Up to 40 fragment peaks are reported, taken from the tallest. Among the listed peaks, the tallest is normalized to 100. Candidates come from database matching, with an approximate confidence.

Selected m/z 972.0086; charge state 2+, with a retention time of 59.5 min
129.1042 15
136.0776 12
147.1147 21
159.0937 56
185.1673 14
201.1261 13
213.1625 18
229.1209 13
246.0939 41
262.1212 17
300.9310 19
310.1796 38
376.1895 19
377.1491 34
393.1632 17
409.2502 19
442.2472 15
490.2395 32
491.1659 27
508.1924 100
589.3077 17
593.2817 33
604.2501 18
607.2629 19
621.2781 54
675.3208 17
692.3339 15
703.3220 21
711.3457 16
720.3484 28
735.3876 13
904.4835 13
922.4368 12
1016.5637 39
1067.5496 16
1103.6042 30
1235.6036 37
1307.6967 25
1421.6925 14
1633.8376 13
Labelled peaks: 147.1147 y1; 310.1796 y2; 409.2502 y3; 442.2472 b4; 922.4368 b8; 1235.6036 b11; 1421.6925 b12; 711.3457 b12^2+; 1633.8376 b14; 129.1042 y1-H2O; 136.0776 immonium Y; 159.0937 immonium W
What it could be:
1. RIGDYTTDIAEWIVYK (confidence 0.90)
Mass error: +9.8 ppm
Explained intensity: 27%
Bonds covered: 7 of 15
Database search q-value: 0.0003
Observed mass: 1942.003 Da

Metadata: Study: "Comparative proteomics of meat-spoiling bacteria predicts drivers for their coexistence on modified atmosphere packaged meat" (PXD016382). Experimental condition: material: bacterial cells; medium: meat simulation medium; time: exponential growth phase. Proteolysis: trypsin. Setup: Q Exactive HF-X, HCD.